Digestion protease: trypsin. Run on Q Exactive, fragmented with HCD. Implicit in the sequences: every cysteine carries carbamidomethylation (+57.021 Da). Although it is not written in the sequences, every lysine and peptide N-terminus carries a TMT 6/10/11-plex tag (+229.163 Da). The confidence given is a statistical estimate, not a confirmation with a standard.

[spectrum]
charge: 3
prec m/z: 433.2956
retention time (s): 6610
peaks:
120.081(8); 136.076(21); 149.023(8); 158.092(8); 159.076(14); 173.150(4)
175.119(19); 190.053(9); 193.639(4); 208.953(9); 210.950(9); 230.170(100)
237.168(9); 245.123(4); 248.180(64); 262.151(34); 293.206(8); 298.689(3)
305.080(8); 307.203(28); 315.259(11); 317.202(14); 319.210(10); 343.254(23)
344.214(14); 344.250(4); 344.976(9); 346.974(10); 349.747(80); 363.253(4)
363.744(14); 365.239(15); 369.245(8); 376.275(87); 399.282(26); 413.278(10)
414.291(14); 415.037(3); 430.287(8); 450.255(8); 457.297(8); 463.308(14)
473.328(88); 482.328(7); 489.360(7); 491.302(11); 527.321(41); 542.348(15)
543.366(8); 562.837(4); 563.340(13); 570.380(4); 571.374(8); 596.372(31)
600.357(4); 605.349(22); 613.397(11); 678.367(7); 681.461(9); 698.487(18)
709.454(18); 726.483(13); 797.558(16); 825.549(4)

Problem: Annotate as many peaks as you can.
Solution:
- 230.170: intact tag
- 473.328: y2+
- 376.275: y1+
- 596.372: b3-NH3+
- 307.203: b3++
- 709.454: b4-NH3+
- 698.487: a4+
- 797.558: a5+
- 363.744: b4++
- 726.483: b4+
- 613.397: b3+
- 413.278: b5++
- 237.168: y2++
- 482.328: b2-NH3+
- 825.549: b5+
- 193.639: b1++
- 298.689: b3-NH3++

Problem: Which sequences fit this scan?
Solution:
  RLNLVPK, 0.90

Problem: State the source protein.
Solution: Chromatin assembly factor 1 subunit A (CHAF1A, Q13111), residues 41 to 47.